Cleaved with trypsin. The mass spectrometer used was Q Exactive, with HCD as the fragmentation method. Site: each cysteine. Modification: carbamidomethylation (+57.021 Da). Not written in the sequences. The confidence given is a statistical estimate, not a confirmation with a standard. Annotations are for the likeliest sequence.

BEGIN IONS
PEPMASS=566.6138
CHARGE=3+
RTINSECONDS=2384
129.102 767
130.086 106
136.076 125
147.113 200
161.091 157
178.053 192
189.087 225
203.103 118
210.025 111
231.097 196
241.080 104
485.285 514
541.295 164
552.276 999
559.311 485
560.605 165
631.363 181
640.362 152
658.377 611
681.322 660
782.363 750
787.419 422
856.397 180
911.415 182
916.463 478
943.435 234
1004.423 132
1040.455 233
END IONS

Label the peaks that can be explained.
129.102 [y1-H2O] | 130.086 [y1-NH3] | 147.113 [y1] | 203.103 [int. ET-CO] | 231.097 [int. ET] | 541.295 [b5-H2O] | 552.276 [y5] | 559.311 [b5] | 560.605 [p-H2O(3+)] | 640.362 [b6-H2O] | 658.377 [b6] | 681.322 [y6] | 782.363 [y7] | 787.419 [b7] | 911.415 [y8] | 916.463 [b8] | 1040.455 [y9]

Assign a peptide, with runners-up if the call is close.
KLSETVEETEGNSFK
Conf.: 99%
Other candidates: -

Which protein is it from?
Titin (Ttn, A2ASS6), residues 9142 to 9156.